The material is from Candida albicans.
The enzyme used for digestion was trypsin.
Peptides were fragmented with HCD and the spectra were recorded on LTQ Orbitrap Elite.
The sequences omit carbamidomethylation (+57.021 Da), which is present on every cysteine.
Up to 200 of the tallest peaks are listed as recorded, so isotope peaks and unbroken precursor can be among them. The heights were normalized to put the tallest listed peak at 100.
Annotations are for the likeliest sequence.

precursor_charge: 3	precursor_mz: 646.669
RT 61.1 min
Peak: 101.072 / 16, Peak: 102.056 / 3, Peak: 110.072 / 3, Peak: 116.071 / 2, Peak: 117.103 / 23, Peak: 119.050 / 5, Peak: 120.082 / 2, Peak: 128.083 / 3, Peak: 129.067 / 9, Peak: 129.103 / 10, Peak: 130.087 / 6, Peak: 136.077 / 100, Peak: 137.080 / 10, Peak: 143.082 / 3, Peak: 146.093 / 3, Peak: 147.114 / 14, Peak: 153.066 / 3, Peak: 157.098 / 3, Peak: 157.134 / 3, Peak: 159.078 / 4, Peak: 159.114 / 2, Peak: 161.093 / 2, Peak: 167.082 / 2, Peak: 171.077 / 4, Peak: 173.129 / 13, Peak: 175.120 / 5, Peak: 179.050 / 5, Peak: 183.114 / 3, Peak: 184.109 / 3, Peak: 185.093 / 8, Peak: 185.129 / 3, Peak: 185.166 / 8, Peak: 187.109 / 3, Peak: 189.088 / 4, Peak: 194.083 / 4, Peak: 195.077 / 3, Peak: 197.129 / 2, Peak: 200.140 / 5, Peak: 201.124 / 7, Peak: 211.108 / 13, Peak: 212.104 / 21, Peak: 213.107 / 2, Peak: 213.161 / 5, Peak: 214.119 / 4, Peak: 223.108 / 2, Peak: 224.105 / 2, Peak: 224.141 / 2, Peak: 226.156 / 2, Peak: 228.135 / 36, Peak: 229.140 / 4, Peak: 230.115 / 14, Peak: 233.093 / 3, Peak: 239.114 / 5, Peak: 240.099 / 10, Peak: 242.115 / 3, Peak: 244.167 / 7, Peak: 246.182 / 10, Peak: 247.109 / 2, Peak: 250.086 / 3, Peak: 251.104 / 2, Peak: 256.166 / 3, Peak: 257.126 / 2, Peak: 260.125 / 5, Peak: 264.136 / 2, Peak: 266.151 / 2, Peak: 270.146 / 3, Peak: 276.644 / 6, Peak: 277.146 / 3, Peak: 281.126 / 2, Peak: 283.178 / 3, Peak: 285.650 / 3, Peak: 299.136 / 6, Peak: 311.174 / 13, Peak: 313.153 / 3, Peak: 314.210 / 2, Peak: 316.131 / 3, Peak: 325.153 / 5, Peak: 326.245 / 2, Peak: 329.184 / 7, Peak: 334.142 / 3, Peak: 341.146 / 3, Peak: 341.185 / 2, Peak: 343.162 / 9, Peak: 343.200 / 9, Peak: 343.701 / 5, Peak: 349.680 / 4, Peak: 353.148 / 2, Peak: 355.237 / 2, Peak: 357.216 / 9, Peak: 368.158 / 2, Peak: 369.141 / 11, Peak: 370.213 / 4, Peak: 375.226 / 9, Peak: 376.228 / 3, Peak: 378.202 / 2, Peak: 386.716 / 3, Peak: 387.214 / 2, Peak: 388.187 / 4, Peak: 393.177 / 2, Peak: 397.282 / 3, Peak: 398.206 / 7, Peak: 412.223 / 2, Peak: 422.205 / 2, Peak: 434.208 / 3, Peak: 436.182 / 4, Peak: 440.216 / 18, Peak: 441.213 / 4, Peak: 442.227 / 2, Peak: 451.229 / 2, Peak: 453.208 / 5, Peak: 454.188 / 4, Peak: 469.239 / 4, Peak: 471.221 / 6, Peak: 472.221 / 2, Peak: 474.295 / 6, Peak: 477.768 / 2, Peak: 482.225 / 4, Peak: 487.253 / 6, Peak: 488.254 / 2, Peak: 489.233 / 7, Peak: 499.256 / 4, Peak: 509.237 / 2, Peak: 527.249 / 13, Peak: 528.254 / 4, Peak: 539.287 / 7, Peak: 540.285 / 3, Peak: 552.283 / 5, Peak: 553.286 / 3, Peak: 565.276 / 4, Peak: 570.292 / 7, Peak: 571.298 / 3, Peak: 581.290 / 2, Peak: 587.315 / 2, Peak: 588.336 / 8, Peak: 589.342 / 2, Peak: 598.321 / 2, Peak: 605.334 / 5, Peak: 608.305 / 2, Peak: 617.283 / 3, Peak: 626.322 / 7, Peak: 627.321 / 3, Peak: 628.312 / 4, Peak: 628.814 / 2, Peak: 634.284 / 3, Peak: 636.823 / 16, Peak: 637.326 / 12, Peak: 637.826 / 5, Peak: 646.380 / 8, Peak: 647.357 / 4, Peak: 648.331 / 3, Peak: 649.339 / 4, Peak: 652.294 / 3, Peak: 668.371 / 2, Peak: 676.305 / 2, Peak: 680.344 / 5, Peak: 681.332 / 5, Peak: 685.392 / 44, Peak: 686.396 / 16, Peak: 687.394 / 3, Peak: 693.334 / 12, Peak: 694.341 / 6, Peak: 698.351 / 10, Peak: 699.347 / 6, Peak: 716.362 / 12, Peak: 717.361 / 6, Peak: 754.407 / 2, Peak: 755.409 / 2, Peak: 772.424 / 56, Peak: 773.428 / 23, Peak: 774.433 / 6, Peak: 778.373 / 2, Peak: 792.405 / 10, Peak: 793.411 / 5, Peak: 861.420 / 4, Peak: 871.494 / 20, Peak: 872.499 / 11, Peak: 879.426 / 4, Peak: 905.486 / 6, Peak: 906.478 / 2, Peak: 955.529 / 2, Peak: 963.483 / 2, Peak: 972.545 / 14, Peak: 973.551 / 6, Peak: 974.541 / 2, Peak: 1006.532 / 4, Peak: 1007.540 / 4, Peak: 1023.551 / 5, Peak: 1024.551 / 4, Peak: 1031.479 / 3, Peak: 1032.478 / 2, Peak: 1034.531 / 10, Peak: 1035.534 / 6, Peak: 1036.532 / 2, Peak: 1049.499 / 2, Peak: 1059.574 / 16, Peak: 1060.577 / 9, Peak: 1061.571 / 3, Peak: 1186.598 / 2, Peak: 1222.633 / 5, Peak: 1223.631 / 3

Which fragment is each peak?
- y1 +K, 147.114
- y2 +V, 246.182
- y3 +E, 375.226
- y4 +V, 474.295
- y5 +N, 588.336
- y6 +P, 685.392
- y6++, 343.200
- y7 +S, 772.424
- y7++, 386.716
- y8 +V, 871.494
- y9 +T, 972.545
- y10 +S, 1059.574
- y11 +Y, 1222.633
- b2 +VQ, 228.135
- b3 +T, 329.184
- b5 +GT, 487.253
- b7 +TQ, 716.362
- b8 +Y, 879.426
- y1-H2O, 129.103
- y1-NH3, 130.087
- y3-H2O, 357.216
- y6-NH3, 668.371
- y7-H2O, 754.407
- y7-NH3++, 378.202
- y9-H2O++, 477.768
- b2-NH3, 211.108
- b3-H2O, 311.174
- b5-H2O, 469.239
- b6-H2O, 570.292
- b7-H2O, 698.351
- b8-H2O, 861.420
- b10-H2O, 1049.499
- a2, 200.140
- int(SP-CO), 157.098
- int(TG), 159.078
- int(VS-CO), 159.114
- int(ST-CO), 161.093
- int(SP-H2O), 167.082
- int(ST-H2O), 171.077
- int(TV-CO), 173.129
- int(TV-H2O), 183.114
- int(PN-CO), 184.109
- int(SP), 185.093
- int(VS), 187.109
- int(ST), 189.088
- int(TV), 201.124
- int(PN), 212.104
- int(NV), 214.119
- int(YS-CO), 223.108
- int(QT), 230.115
- int(YS-H2O), 233.093
- int(TGT-H2O), 242.115
- int(YS), 251.104
- int(TGT), 260.125
- int(SPN-H2O), 281.126
- int(SPN), 299.136
- int(NVE-H2O), 325.153
- int(NVE), 343.162
- int(QTGT), 388.187
- int(TQY), 393.177
- int(VSPN), 398.206
- int(PNVE), 440.216
- int(PNVEV), 539.287
- imm. Q, 101.072
- imm. E, 102.056
- imm. Y, 136.077
- imm. Y 13C, 137.080
- int(PN) 13C, 213.107
- b2 13C, 229.140
- y6++ 13C, 343.701
- y3 13C, 376.228
- y7++ 13C, 387.214
- b5 13C, 488.254
- int(PNVEV) 13C, 540.285
- b6-H2O 13C, 571.298
- y5 13C, 589.342
- y6 13C, 686.396
- y6 13C2, 687.394
- b7 13C, 717.361
- y7-H2O 13C, 755.409
- y7 13C, 773.428
- y7 13C2, 774.433
- y8 13C, 872.499
- y9 13C, 973.551
- y10 13C, 1060.577
- y10 13C2, 1061.571
- y11 13C, 1223.631

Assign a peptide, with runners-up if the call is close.
VQTGTTQYSTVSPNVEVK - firm, 99%
Probable co-eluting peptide: QQELVQNFER (2+, m/z 645.83): y1 175.120, b2 257.126, b4 499.256, y4 565.276, b5 598.321, y5 693.334, y6 792.405, y7 905.486, y8 1034.531